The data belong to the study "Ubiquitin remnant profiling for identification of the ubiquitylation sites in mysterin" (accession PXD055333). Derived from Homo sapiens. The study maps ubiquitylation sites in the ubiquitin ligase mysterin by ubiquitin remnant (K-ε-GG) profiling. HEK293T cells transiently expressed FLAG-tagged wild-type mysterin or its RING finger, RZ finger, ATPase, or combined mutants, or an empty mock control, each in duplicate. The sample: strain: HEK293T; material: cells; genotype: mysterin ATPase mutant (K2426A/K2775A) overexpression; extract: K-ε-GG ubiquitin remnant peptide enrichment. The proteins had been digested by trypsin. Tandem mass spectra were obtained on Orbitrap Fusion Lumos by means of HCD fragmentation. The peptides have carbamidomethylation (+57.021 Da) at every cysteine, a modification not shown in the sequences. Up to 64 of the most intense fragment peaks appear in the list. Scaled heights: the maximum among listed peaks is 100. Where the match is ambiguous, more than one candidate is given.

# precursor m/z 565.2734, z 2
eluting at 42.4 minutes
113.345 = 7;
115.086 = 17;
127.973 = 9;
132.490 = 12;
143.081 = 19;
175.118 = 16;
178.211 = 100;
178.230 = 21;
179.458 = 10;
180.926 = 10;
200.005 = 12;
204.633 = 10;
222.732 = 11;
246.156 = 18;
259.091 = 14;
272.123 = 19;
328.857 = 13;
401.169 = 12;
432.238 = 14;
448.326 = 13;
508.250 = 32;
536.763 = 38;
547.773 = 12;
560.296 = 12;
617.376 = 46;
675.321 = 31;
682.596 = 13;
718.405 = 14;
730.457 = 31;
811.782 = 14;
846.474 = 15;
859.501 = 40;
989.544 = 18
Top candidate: [Gln->pyro-Glu]-QTK[GG]DQWAR 90%
Modifications: cyclisation to pyroglutamate on the N-terminus and a diglycine remnant of ubiquitin on K3
Chemical formula: C48H72N16O16
Share of listed intensity explained: 14%
Cleavages seen: 5 of 7
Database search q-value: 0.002
Protein match: Protein unc-50 homolog (UNC50, Q53HI1)
Organism: Homo sapiens
Fragment ions: 175.118 y1 | 246.156 y2 | 432.238 y3 | 560.296 y4 | 675.321 y5